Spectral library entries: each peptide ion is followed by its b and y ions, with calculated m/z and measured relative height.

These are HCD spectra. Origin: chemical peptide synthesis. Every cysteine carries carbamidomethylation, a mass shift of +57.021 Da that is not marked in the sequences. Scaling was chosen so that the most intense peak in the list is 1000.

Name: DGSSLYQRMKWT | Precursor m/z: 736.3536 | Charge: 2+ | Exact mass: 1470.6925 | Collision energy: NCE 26
idx | m/z | 相対強度 | 帰属
1 | 120.0655 | 26 | y1
2 | 173.0557 | 30 | b2
3 | 260.0877 | 56 | b3
4 | 306.1448 | 308 | y2
5 | 347.1198 | 45 | b4
6 | 434.2398 | 67 | y3
7 | 454.2170 | 16 | b8^2
8 | 460.2038 | 52 | b5
9 | 506.7553 | 18 | y7^2
10 | 563.2973 | 60 | y8^2
11 | 565.2803 | 29 | y4
12 | 583.7848 | 129 | b10^2
13 | 606.8134 | 92 | y9^2
14 | 623.2672 | 31 | b6
15 | 650.3293 | 51 | y10^2
16 | 676.8244 | 1000 | b11^2
17 | 678.8401 | 310 | y11^2
18 | 721.3814 | 82 | y5
19 | 751.3257 | 19 | b7
20 | 849.4399 | 128 | y6
21 | 1012.5033 | 200 | y7
22 | 1038.4673 | 107 | b9
23 | 1125.5874 | 44 | y8
24 | 1166.5623 | 299 | b10
25 | 1212.6194 | 34 | y9

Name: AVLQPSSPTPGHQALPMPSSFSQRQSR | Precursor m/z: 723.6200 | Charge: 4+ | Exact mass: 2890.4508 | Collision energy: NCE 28
idx | m/z | 相対強度 | 帰属
1 | 171.1128 | 225 | b2
2 | 175.1190 | 52 | y1
3 | 284.1969 | 148 | b3
4 | 412.2554 | 55 | b4
5 | 498.2545 | 27 | y8^2
6 | 590.2969 | 50 | y10^2
7 | 619.6443 | 28 | y16^3
8 | 655.8171 | 10 | y11^2
9 | 671.0024 | 240 | y18^3
10 | 704.3435 | 255 | y12^2
11 | 704.6849 | 26 | y19^3
12 | 737.0359 | 156 | y20^3
13 | 760.8856 | 60 | y13^2
14 | 766.0466 | 123 | y21^3
15 | 795.0573 | 65 | y22^3
16 | 796.4041 | 131 | y14^2
17 | 827.4081 | 1000 | y23^3
18 | 860.4334 | 113 | y15^2
19 | 928.9628 | 33 | y16^2
20 | 957.4736 | 18 | y17^2
21 | 995.5017 | 29 | y8
22 | 1005.9999 | 205 | y18^2
23 | 1056.5238 | 30 | y19^2
24 | 1105.0502 | 65 | y20^2
25 | 1148.5662 | 19 | y21^2
26 | 1192.0822 | 25 | y22^2
27 | 1240.6086 | 34 | y23^2

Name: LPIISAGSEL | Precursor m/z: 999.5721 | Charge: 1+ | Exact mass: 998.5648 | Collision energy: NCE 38
idx | m/z | 相対強度 | 帰属
1 | 132.1019 | 5 | y1
2 | 211.1441 | 1000 | b2
3 | 261.1445 | 11 | y2
4 | 324.2282 | 500 | b3
5 | 348.1765 | 8 | y3
6 | 405.1980 | 5 | y4
7 | 437.3122 | 88 | b4
8 | 476.2351 | 5 | y5
9 | 524.3442 | 30 | b5
10 | 563.2672 | 8 | y6
11 | 595.3813 | 5 | b6
12 | 652.4028 | 4 | b7
13 | 676.3512 | 3 | y7
14 | 739.4349 | 1 | b8
15 | 868.4775 | 2 | b9
16 | 886.4880 | 2 | y9

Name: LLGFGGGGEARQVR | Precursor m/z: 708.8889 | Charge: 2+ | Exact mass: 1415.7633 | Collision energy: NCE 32
idx | m/z | 相対強度 | 帰属
1 | 175.1190 | 1000 | y1
2 | 227.1754 | 374 | b2
3 | 284.1969 | 449 | b3
4 | 402.2459 | 210 | y3
5 | 493.7599 | 120 | y10^2
6 | 567.2941 | 254 | y11^2
7 | 595.8049 | 875 | y12^2
8 | 629.3842 | 384 | y5
9 | 652.3469 | 341 | y13^2
10 | 986.5126 | 315 | y10
11 | 1190.6025 | 219 | y12
12 | 1242.6589 | 242 | b13

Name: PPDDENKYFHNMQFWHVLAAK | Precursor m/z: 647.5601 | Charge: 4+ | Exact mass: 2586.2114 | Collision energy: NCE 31
idx | m/z | 相対強度 | 帰属
1 | 104.0514 | 33 | imm(M)
2 | 147.1128 | 784 | y1
3 | 195.1128 | 52 | b2
4 | 218.1499 | 342 | y2
5 | 289.1870 | 372 | y3
6 | 310.1397 | 92 | b3
7 | 319.7029 | 527 | y6^2
8 | 402.2711 | 662 | y4
9 | 412.7425 | 212 | y7^2
10 | 425.1667 | 287 | b4
11 | 453.1984 | 165 | b11^3
12 | 480.2089 | 145 | b8^2
13 | 486.2767 | 113 | y8^2
14 | 494.5872 | 235 | y12^3
15 | 496.8786 | 46 | b12^3
16 | 501.3395 | 750 | y5
17 | 539.5648 | 176 | b13^3
18 | 543.6100 | 161 | y13^3
19 | 553.7431 | 81 | b9^2
20 | 554.2093 | 199 | b5
21 | 597.9645 | 189 | y14^3
22 | 615.8262 | 103 | y10^2
23 | 622.2725 | 477 | b10^2
24 | 638.3984 | 977 | y6
25 | 650.6140 | 80 | b15^3
26 | 668.2522 | 100 | b6
27 | 672.8477 | 313 | y11^2
28 | 678.6771 | 142 | y16^3
29 | 696.3004 | 981 | b16^3
30 | 721.6913 | 60 | y17^3
31 | 729.3231 | 580 | b17^3
32 | 741.3771 | 541 | y12^2
33 | 744.8143 | 165 | b12^2
34 | 760.0336 | 77 | y18^3
35 | 767.0178 | 315 | b18^3
36 | 790.6968 | 393 | b19^3
37 | 796.3472 | 267 | b7
38 | 798.3759 | 228 | y19^3
39 | 808.8436 | 353 | b13^2
40 | 814.3759 | 215 | b20^3
41 | 814.9114 | 321 | y13^2
42 | 824.4777 | 351 | y7
43 | 830.7268 | 1000 | y20^3
44 | 882.3777 | 709 | b14^2
45 | 896.4431 | 196 | y14^2
46 | 971.5461 | 211 | y8
47 | 975.4174 | 393 | b15^2
48 | 1043.9469 | 88 | b16^2
49 | 1099.6047 | 111 | y9
50 | 1230.6453 | 65 | y10

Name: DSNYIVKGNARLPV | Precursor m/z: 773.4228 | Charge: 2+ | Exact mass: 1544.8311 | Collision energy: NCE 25
idx | m/z | 相対強度 | 帰属
1 | 203.0663 | 21 | b2
2 | 215.1390 | 316 | y2
3 | 317.1092 | 218 | b3
4 | 328.2231 | 77 | y3
5 | 427.7640 | 35 | y8^2
6 | 477.2982 | 65 | y9^2
7 | 480.1725 | 699 | b4
8 | 484.3242 | 65 | y4
9 | 533.8402 | 141 | y10^2
10 | 555.3613 | 63 | y5
11 | 593.2566 | 463 | b5
12 | 609.8149 | 183 | b11^2
13 | 615.3719 | 162 | y11^2
14 | 666.3569 | 465 | b12^2
15 | 669.4042 | 120 | y6
16 | 672.3933 | 111 | y12^2
17 | 692.3250 | 252 | b6
18 | 714.8834 | 68 | b13^2
19 | 715.9094 | 655 | y13^2
20 | 726.4257 | 1000 | y7
21 | 854.5207 | 810 | y8
22 | 877.4414 | 48 | b8
23 | 953.5891 | 788 | y9
24 | 991.4843 | 29 | b9
25 | 1066.6731 | 300 | y10
26 | 1218.6226 | 54 | b11
27 | 1229.7365 | 35 | y11
28 | 1331.7067 | 111 | b12

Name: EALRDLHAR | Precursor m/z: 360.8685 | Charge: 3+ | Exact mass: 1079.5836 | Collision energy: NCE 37
idx | m/z | 相対強度 | 帰属
1 | 175.1190 | 676 | y1
2 | 192.1111 | 776 | y3^2
3 | 201.0870 | 22 | b2
4 | 246.1561 | 1000 | y2
5 | 248.6532 | 49 | y4^2
6 | 306.1666 | 30 | y5^2
7 | 383.2150 | 557 | y3
8 | 384.2172 | 131 | y6^2
9 | 440.7592 | 77 | y7^2
10 | 470.2722 | 61 | b4
11 | 476.2778 | 87 | y8^2
12 | 496.2990 | 248 | y4
13 | 585.2991 | 128 | b5
14 | 611.3260 | 151 | y5

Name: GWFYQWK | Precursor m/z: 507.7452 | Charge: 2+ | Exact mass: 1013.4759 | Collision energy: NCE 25
idx | m/z | 相対強度 | 帰属
1 | 147.1128 | 28 | y1
2 | 244.1080 | 620 | b2
3 | 333.1921 | 111 | y2
4 | 386.1949 | 65 | y5^2
5 | 391.1765 | 55 | b3
6 | 461.2507 | 57 | y3
7 | 479.2345 | 27 | y6^2
8 | 554.2398 | 7 | b4
9 | 624.3140 | 318 | y4
10 | 682.2984 | 5 | b5
11 | 771.3824 | 1000 | y5
12 | 868.3777 | 5 | b6

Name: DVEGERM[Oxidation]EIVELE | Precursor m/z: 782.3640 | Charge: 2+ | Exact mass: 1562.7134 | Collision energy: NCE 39
idx | m/z | 相対強度 | 帰属
1 | 148.0604 | 1000 | y1
2 | 215.1026 | 447 | b2
3 | 261.1445 | 730 | y2
4 | 344.1452 | 120 | b3
5 | 390.1871 | 34 | y3
6 | 401.1667 | 37 | b4
7 | 481.6978 | 133 | b8^2
8 | 530.2093 | 29 | b5
9 | 538.2399 | 48 | b9^2
10 | 686.3104 | 156 | b6
11 | 962.3884 | 768 | b8
12 | 1075.4724 | 409 | b9
13 | 1174.5409 | 128 | b10
14 | 1303.5835 | 105 | b11

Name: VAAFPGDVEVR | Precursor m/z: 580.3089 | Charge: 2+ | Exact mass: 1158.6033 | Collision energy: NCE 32
idx | m/z | 相対強度 | 帰属
1 | 171.1128 | 318 | b2
2 | 175.1190 | 34 | y1
3 | 242.1499 | 471 | b3
4 | 274.1874 | 77 | y2
5 | 386.2034 | 357 | y7^2
6 | 389.2183 | 23 | b4
7 | 403.2299 | 13 | y3
8 | 459.7376 | 66 | y8^2
9 | 486.2711 | 2 | b5
10 | 502.2984 | 117 | y4
11 | 617.3253 | 26 | y5
12 | 674.3468 | 96 | y6
13 | 771.3995 | 1000 | y7
14 | 918.4680 | 88 | y8
15 | 989.5051 | 130 | y9
16 | 1060.5422 | 34 | y10

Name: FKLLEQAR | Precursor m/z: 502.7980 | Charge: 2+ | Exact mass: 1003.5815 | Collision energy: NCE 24
idx | m/z | 相対強度 | 帰属
1 | 175.1190 | 26 | y1
2 | 246.1561 | 17 | y2
3 | 276.1707 | 427 | b2
4 | 365.2163 | 6 | y6^2
5 | 374.2146 | 75 | y3
6 | 389.2547 | 153 | b3
7 | 429.2638 | 237 | y7^2
8 | 502.3388 | 61 | b4
9 | 503.2572 | 245 | y4
10 | 616.3413 | 410 | y5
11 | 631.3813 | 30 | b5
12 | 729.4254 | 1000 | y6
13 | 759.4399 | 5 | b6
14 | 830.4771 | 11 | b7
15 | 857.5203 | 10 | y7

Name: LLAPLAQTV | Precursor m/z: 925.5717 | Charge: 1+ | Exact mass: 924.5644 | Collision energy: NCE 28
idx | m/z | 相対強度 | 帰属
1 | 118.0863 | 12 | y1
2 | 219.1339 | 21 | y2
3 | 227.1754 | 44 | b2
4 | 298.2125 | 66 | b3
5 | 347.1925 | 71 | y3
6 | 395.2653 | 133 | b4
7 | 418.2296 | 39 | y4
8 | 508.3493 | 149 | b5
9 | 531.3137 | 9 | y5
10 | 579.3865 | 230 | b6
11 | 628.3665 | 1000 | y6
12 | 699.4036 | 249 | y7
13 | 707.4450 | 142 | b7
14 | 808.4927 | 69 | b8
15 | 812.4876 | 3 | y8

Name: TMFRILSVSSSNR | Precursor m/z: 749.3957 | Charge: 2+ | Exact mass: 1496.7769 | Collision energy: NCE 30
idx | m/z | 相対強度 | 帰属
1 | 175.1190 | 1000 | y1
2 | 233.0954 | 218 | b2
3 | 463.2259 | 173 | y4
4 | 536.2650 | 298 | b4
5 | 550.2579 | 247 | y5
6 | 559.8174 | 48 | y10^2
7 | 633.3517 | 61 | y11^2
8 | 649.3264 | 256 | y6
9 | 649.3490 | 256 | b5
10 | 698.8719 | 59 | y12^2
11 | 736.3584 | 520 | y7
12 | 762.4331 | 204 | b6
13 | 849.4424 | 684 | y8
14 | 948.5335 | 275 | b8
15 | 962.5266 | 455 | y9
16 | 1035.5656 | 49 | b9
17 | 1122.5975 | 61 | b10
18 | 1209.6296 | 75 | b11
19 | 1323.6726 | 319 | b12

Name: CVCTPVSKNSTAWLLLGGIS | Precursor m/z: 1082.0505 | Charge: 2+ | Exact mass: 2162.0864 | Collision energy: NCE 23
idx | m/z | 相対強度 | 帰属
1 | 260.1064 | 226 | b2
2 | 420.1370 | 249 | b3
3 | 446.2609 | 301 | y5
4 | 521.1847 | 260 | b4
5 | 559.3450 | 203 | y6
6 | 672.4291 | 153 | y7
7 | 717.3058 | 169 | b6
8 | 746.3396 | 408 | b13^2
9 | 802.8816 | 1000 | b14^2
10 | 859.4236 | 878 | b15^2
11 | 915.9657 | 338 | b16^2
12 | 944.4764 | 202 | b17^2
13 | 972.9871 | 400 | b18^2
14 | 1029.5292 | 152 | b19^2
15 | 1046.4757 | 140 | b9
16 | 1133.5078 | 98 | b10
17 | 1305.5925 | 203 | b12
18 | 1491.6719 | 121 | b13
19 | 1604.7560 | 132 | b14
20 | 1642.9163 | 68 | y16
21 | 1717.8400 | 149 | b15